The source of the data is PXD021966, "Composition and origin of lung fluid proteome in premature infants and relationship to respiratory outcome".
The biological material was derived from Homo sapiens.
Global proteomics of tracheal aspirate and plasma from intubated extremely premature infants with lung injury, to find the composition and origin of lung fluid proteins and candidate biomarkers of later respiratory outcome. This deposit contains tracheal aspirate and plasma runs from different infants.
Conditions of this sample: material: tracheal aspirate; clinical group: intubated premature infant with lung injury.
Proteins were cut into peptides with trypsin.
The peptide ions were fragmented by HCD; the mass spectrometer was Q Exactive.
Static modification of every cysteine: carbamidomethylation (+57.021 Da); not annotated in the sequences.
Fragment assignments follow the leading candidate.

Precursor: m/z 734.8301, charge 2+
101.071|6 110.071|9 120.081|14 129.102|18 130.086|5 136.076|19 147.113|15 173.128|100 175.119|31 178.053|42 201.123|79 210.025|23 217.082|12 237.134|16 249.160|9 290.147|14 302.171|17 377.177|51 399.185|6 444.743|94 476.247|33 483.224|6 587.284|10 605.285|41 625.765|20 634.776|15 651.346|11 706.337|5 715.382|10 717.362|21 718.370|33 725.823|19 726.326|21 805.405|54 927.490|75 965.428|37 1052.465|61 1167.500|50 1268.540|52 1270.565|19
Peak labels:
- y(1), 175.119
- y(2), 290.147
- y(3), 377.177
- y(4), 476.247
- y(5), 605.285
- y(6), 718.370
- y(7), 805.405
- y(8), 965.428
- y(8)(2+), 483.224
- y(9), 1052.465
- y(10), 1167.500
- y(11), 1268.540
- y(11)(2+), 634.776
- b(2), 201.123
- b(3), 302.171
- y(5)-H2O, 587.284
- y(11)-H2O(2+), 625.765
- b(4)-H2O, 399.185
- a(2), 173.128
- precursor-H2O(2+), 725.823
- precursor-NH3(2+), 726.326
- TD internal, 217.082
Best match: SLTDSCSLEVSDR
Certainty: very high
PTMs: only the fixed ones | Chemical formula: C57H97N17O26S | Theoretical neutral mass: 1467.6511 Da | Protein: FRAS1-related extracellular matrix protein 2 (FREM2, Q5SZK8) | Residues: 909-921 | Protein's organism: Homo sapiens